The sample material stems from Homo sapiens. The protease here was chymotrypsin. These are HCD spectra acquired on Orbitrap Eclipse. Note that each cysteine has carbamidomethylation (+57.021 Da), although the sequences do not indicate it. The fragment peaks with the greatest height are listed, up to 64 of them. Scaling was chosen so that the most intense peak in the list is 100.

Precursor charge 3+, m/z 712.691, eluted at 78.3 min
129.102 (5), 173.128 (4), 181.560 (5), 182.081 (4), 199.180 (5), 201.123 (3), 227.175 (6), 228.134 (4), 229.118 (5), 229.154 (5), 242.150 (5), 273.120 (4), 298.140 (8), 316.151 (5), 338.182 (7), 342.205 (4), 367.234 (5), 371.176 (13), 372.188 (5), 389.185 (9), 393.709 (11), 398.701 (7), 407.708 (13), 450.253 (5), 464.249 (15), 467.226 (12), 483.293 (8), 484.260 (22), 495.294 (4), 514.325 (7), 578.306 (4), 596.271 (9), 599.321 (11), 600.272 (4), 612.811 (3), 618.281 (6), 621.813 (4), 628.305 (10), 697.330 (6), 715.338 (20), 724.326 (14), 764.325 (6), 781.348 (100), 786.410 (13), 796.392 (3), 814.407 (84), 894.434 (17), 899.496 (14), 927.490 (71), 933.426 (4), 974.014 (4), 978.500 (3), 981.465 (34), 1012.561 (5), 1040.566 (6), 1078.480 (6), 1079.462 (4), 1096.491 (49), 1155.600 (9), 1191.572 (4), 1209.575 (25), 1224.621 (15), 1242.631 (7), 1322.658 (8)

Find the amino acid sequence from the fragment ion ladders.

A neutral mass of 2135.051 Da follows from the precursor at m/z 712.691 with charge 3+.

y series | from C-terminus | start H2O + H+ (19.018):
y1 182.081: +163.063 = Y
y2 338.182: +156.101 = R
y3 467.226: +129.044 = E
y4 596.271: +129.045 = E
y5 724.326: +128.055 = Q
y6 781.348: +57.022 = G
y7 894.434: +113.086 = L/I
y8 981.465: +87.031 = S
y9 1096.491: +115.026 = D
y10 1209.575: +113.084 = L/I
y11 1322.658: +113.083 = L/I
From the final y ion to the whole peptide (MH+): 813.40 = an open gap

b series, N-terminal end first, starting from the mass of a proton (1.007):
b(n) 628.305: +627.298 = an open gap
b(n) 715.338: +87.033 = S
b(n) 814.407: +99.069 = V
b(n) 927.490: +113.083 = L/I
b(n) 1040.566: +113.076 = L/I
b(n) 1155.600: +115.034 = D
b(n) 1242.631: +87.031 = S

Result: <gap 627.298>SVLLDSLGQEERY, incomplete where a mass is shown. I and L are not distinguished.

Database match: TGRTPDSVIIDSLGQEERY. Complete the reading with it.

TGRTPD accounts for the 627.298 gap (calc. 627.298).
Total: 2135.049 Da calculated, 2135.051 Da from the precursor.

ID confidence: high, 99%
Explained peaks: 781.348 = y6, 814.407 = b8, 927.490 = b9, 1096.491 = y9, 981.465 = y8, 1209.575 = y10, 715.338 = b7, 894.434 = y7, 1224.621 = b12-H2O, 464.249 = b9²⁺, 724.326 = y5, 899.496 = a9, 786.410 = a8, 407.708 = b8²⁺, 467.226 = y3, 628.305 = b6, 1155.600 = b11, 596.271 = y4, 298.140 = int(IDS-H2O), 1322.658 = y11, 338.182 = y2, 398.701 = b8-H2O²⁺, 1242.631 = b12, 1078.480 = y9-H2O, 764.325 = y6-NH3, 697.330 = b7-H2O, 227.175 = int(II), 1040.566 = b10, 316.151 = int(IDS), 199.180 = int(II-CO), 229.118 = int(ID), 1191.572 = y10-H2O, 1079.462 = y9-NH3, 173.128 = int(SL-CO), 578.306 = b11²⁺, 342.205 = int(IID), 182.081 = y1, 201.123 = int(SL), 612.811 = b12-H2O²⁺, 796.392 = b8-H2O